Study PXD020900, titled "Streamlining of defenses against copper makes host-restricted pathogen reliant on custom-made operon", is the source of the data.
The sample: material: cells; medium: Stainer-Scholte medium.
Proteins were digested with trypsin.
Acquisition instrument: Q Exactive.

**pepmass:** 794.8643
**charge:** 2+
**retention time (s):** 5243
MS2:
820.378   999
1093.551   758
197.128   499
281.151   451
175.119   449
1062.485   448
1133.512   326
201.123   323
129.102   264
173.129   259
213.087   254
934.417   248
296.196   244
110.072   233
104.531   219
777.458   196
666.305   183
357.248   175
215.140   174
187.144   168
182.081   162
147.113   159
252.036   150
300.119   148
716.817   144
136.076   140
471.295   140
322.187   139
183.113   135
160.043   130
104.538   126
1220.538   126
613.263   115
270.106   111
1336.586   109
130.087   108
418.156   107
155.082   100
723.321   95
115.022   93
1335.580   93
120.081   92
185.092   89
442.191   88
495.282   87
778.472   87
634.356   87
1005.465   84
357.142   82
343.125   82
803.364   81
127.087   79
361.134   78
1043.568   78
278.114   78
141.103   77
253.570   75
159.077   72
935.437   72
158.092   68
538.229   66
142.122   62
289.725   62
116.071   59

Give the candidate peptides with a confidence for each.
VGPDSAGANPGPAC[Carbamidomethyl]YR (confidence 99%)

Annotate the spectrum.
129.102 = a2, 136.076 = imm Y, 158.092 = y1-NH3, 175.119 = y1, 270.106 = int. GPD, 300.119 = int. PDS, 357.142 = int. GPDS, 666.305 = y5, 716.817 = y14²⁺, 723.321 = y6, 803.364 = y7-NH3, 820.378 = y7, 934.417 = y8, 1005.465 = y9, 1062.485 = y10, 1133.512 = y11, 1220.538 = y12, 1335.580 = y13, 1336.586 = y13+i

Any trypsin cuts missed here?
None present.

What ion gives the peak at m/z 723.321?
Peak at m/z 723.321, assigned y6: the last 6 residues (GPACYR), charge 1+.

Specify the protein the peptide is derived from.
Hydantoinase B/oxoprolinase (L490_2794, A0ABR4RJK1), residues 336 to 351.

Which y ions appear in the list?
y1, y5, y6, y7, y8, y9, y10, y11, y12, y13 and y14.